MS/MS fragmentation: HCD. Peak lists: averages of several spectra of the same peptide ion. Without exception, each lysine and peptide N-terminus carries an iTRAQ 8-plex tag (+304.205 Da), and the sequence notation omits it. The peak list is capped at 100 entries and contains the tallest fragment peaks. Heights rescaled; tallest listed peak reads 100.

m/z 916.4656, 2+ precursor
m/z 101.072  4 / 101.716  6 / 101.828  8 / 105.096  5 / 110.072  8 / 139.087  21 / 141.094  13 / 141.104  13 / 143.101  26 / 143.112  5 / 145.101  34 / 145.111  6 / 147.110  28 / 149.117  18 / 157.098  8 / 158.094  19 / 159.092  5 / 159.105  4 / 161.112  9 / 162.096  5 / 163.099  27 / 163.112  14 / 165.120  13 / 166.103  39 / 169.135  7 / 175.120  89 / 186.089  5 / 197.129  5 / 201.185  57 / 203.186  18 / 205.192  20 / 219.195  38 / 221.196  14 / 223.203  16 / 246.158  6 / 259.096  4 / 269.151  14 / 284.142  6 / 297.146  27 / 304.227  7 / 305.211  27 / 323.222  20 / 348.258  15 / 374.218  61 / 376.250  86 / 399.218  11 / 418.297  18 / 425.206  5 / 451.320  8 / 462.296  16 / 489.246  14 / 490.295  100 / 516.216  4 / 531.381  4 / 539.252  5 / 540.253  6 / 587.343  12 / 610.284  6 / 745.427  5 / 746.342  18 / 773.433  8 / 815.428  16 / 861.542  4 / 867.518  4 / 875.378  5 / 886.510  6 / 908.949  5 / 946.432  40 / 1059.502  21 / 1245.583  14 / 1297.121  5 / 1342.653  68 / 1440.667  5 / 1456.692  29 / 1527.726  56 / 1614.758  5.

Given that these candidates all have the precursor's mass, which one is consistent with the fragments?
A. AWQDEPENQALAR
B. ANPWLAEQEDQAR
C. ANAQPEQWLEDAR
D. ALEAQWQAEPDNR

B.

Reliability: almost certain
Peak labels: {"imm(Q)": 101.07, "y1-NH3": 158.09, "imm(W)": 159.09, "y1": 175.12, "y2": 246.16, "internal PW": 284.14, "cleaved tag": 305.21, "a1": 348.26, "y3": 374.22, "b1": 376.25, "a2": 462.30, "y4": 489.25, "b2": 490.30, "b3": 587.34, "a4": 745.43, "y6": 746.34, "b4": 773.43, "y7": 875.38, "b5": 886.51, "y8": 946.43, "y9": 1059.50, "y10": 1245.58, "y11": 1342.65, "y12": 1456.69}